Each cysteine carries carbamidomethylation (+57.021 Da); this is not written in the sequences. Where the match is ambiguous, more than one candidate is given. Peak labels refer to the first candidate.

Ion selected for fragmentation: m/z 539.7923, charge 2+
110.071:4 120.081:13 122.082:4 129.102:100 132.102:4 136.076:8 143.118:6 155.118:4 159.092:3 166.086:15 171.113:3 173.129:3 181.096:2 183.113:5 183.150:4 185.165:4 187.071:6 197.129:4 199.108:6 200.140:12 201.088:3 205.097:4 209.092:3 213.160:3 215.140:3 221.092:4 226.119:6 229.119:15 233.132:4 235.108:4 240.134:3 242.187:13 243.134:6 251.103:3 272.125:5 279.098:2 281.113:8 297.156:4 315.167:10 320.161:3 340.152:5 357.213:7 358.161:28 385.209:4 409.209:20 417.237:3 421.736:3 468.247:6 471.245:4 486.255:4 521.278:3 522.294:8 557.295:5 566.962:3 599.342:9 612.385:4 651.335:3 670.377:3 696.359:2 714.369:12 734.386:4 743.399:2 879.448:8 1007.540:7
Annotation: y1 +F (166.086); y2 +D (281.113); y3 +K (409.209); y4 +L (522.294); y5 +E (651.335); y7 +DL (879.448); y8 +K (1007.540); b2 +AK (200.140); b3 +D (315.167); b5 +LE (557.295); b6 +L (670.377); b2-NH3 (183.113); b3-H2O (297.156); DLE-H2O internal (340.152); KDL internal (357.213); DLE internal (358.161); DLEL internal (471.245); KDLE internal (486.255); imm F (120.081)
Assignment: AKDLELKDF
Conf.: secure, 99%
Competing matches: none in contention
Mods: none | Molecular formula: C49H79N11O16 | Calculated mass: 1077.5706 Da | Matched intensity: 35% | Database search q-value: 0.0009 | Taxon: Caenorhabditis elegans | Observed mass: 1077.570 Da | Residues whose order the peaks leave open: none

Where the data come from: The material is from Caenorhabditis elegans. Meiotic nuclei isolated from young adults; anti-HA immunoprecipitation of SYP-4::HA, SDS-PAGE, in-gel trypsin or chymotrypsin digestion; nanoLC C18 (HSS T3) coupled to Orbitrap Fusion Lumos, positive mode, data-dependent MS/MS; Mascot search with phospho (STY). Conditions of this sample: strain: syp-4::ha(ie29); gfp::cosa-1(meIs8); genotype: HA-tagged SYP-4, GFP-tagged COSA-1; material: meiotic nuclei from germline; time: young adult (48 hours after L1); medium: peptone-enriched nematode growth medium with E. coli OP50; treatment: bait: anti-HA antibody (SYP-4::HA); extract: anti-HA immunoprecipitation, in-gel digestion. The enzyme used for digestion was chymotrypsin.